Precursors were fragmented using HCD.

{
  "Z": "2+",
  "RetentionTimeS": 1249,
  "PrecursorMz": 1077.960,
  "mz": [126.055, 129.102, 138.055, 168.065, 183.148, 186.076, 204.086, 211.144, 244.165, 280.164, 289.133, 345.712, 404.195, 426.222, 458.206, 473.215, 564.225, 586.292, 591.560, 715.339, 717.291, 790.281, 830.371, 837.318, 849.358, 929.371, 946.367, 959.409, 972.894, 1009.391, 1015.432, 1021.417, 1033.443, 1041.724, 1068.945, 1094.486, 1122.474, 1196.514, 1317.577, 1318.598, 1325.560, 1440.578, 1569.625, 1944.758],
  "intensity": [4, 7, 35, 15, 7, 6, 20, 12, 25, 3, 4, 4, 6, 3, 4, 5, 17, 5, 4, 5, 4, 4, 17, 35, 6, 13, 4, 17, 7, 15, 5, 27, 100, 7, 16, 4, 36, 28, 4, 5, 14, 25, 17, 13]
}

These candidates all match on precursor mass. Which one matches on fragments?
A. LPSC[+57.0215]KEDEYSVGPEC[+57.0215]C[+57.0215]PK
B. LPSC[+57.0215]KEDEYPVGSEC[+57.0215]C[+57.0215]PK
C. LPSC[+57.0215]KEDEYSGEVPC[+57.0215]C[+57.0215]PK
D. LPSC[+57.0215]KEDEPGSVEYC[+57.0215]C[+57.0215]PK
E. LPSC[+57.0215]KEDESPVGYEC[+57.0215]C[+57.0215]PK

B. A count of matched b and y ions gives 20 for A, 22 for B, 20 for C, 18 for D and 18 for E.

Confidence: 99%
Fragment matches: [(129.102, "y1-H2O"), (183.148, "a2"), (211.144, "b2"), (244.165, "y2"), (280.164, "b3-H2O"), (289.133, "internal C[+57.0215]K"), (404.195, "y3"), (458.206, "b4"), (473.215, "internal PSC[+57.0215]K"), (564.225, "y4"), (586.292, "b5"), (715.339, "b6"), (717.291, "internal PSC[+57.0215]KED"), (830.371, "b7"), (837.318, "y7"), (849.358, "y14++"), (929.371, "y15++"), (959.409, "b8"), (972.894, "y16++"), (1015.432, "y9-H2O"), (1021.417, "y17++"), (1033.443, "y9"), (1068.945, "prec-H2O++"), (1094.486, "a9"), (1122.474, "b9"), (1196.514, "y10"), (1318.598, "b11"), (1325.560, "y11"), (1440.578, "y12"), (1569.625, "y13"), (1944.758, "y16")]